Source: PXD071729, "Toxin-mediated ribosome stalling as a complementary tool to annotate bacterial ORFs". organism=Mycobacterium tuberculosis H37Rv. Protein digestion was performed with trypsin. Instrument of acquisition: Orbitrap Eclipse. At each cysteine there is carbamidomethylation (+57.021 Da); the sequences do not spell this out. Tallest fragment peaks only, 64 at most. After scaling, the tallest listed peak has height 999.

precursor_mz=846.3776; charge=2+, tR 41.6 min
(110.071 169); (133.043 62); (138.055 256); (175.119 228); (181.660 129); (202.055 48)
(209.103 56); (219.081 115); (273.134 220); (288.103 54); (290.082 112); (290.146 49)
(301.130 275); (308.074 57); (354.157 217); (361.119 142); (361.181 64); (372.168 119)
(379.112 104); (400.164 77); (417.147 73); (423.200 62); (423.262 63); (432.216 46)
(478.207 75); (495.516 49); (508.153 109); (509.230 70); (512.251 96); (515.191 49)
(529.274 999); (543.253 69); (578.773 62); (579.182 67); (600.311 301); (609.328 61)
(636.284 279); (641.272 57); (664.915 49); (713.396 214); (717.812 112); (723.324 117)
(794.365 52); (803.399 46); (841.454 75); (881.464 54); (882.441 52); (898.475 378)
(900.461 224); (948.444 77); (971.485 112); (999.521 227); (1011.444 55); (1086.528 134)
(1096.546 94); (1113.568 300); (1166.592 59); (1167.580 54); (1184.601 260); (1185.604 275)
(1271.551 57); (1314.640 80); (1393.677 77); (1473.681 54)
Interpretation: AM[+15.9949]CEANTGQLAPAADR (99%)
Modifications: oxidation on M2
Calculated monoisotopic mass: 1690.7403 Da
Mass error: +0.2 ppm
Share of listed intensity explained: 54%
Bond coverage: 14 of 15
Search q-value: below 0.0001
Protein: Prephenate dehydrogenase (tyrA, O69721)
Species: Mycobacterium tuberculosis
Residues whose order the peaks leave open: A1-M2
Peaks accounted for:
175.12: y1
290.15: y2
361.18: y3
432.22: y4
529.27: y5
600.31: y6
713.40: y7
841.45: y8
898.48: y9
999.52: y10
1113.57: y11
1184.60: y12
1473.68: y14
219.08: b2
379.11: b3
508.15: b4
512.25: y5-17
1096.55: y11-17
1166.59: y12-18
1167.58: y12-17
515.19: b5-64
290.08: internal CE
308.07: internal M[+15.9949]C
361.12: internal CEA
133.04: Imm-C(cam)
1185.60: y12+i